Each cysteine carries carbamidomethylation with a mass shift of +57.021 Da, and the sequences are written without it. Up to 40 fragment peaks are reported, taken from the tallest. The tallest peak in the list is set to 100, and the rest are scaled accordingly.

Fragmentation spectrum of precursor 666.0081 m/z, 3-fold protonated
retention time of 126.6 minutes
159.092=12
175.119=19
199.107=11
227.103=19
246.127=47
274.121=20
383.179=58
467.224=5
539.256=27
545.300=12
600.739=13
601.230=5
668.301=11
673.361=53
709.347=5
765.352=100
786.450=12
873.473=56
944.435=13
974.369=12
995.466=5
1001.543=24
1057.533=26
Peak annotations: 175.119 is y1, 467.224 is b4, 545.300 is y4, 673.361 is y5, 709.347 is b6, 786.450 is y6, 873.473 is y7, 995.466 is b9, 1001.543 is y8
Sequence: LSHEIEQSAQSIQQLER
Estimated confidence: firm
Theoretical neutral mass: 1995.0021 Da
Explained intensity: 34%
Bond coverage: 8 of 16
Source protein: Methyl-accepting chemotaxis transducer (PP_0584, Q88QB0)
Measured neutral mass: 1995.002 Da
Residues the ladder does not order: L1-E4, I5-E6, Q7-A9, Q14-E16

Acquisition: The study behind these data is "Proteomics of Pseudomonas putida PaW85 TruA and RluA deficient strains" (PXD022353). Derived from Pseudomonas putida KT2440. Sample conditions: strain: PaW85 (KT2440 isogenic); material: whole cells; genotype: wild type; medium: M9 glucose + casamino acids; time: mid-log phase. The proteins underwent trypsin digestion. Analysis was carried out on LTQ Orbitrap XL.